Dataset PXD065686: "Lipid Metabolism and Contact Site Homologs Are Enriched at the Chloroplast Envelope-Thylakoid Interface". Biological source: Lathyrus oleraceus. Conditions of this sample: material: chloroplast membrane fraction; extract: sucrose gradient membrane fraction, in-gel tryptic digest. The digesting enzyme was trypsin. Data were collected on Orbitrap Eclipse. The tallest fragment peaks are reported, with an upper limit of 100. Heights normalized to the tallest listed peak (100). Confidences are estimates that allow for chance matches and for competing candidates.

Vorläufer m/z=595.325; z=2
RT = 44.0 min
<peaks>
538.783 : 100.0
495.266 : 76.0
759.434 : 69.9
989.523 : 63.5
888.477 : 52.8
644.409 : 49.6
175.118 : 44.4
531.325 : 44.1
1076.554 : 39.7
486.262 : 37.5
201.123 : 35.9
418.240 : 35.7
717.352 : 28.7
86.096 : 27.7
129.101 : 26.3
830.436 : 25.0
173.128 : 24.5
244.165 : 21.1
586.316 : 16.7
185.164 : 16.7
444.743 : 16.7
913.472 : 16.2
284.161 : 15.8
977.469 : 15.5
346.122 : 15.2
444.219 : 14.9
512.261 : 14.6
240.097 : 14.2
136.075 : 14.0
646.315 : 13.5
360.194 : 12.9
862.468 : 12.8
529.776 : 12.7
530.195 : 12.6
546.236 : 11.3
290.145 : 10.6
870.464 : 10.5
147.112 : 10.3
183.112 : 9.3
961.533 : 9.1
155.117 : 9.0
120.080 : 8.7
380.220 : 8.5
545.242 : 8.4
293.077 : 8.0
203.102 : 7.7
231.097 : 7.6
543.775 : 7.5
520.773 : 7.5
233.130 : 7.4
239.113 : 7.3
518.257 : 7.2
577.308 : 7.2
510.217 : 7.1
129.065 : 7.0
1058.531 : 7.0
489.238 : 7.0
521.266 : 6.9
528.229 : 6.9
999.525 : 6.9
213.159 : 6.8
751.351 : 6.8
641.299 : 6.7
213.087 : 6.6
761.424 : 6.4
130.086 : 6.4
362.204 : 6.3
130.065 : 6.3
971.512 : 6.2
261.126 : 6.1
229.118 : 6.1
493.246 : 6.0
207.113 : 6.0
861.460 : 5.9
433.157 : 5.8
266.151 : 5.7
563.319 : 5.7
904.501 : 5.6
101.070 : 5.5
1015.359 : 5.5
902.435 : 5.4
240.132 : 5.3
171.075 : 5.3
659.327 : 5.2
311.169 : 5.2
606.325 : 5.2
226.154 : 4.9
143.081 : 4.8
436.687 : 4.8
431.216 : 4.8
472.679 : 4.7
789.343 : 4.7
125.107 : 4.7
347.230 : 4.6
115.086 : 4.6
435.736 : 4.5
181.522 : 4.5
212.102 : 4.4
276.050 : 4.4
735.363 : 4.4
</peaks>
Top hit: LSTEDLIKDR (confidence 99%)
PTMs: none
Elemental formula: C50H88N14O19
Share of listed intensity explained: 61%
Cleavages seen: 9 of 9
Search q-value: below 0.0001
Observed mass: 1188.635 Da
Ion assignments:
175.118	y1
290.145	y2
418.240	y3
531.325	y4
644.409	y5
759.434	y6
380.220	y6 2+
888.477	y7
444.743	y7 2+
989.523	y8
495.266	y8 2+
1076.554	y9
538.783	y9 2+
201.123	b2
431.216	b4
546.236	b5
659.327	b6
870.464	y7-H2O
435.736	y7-H2O 2+
971.512	y8-H2O
486.262	y8-H2O 2+
529.776	y9-H2O 2+
183.112	b2-H2O
284.161	b3-H2O
528.229	b5-H2O
173.128	a2
586.316	precursor-H2O 2+
203.102	int. TE-CO
213.087	int. TE-H2O
229.118	int. DL
231.097	int. TE
346.122	int. TED
433.157	int. STED
86.096	imm L/I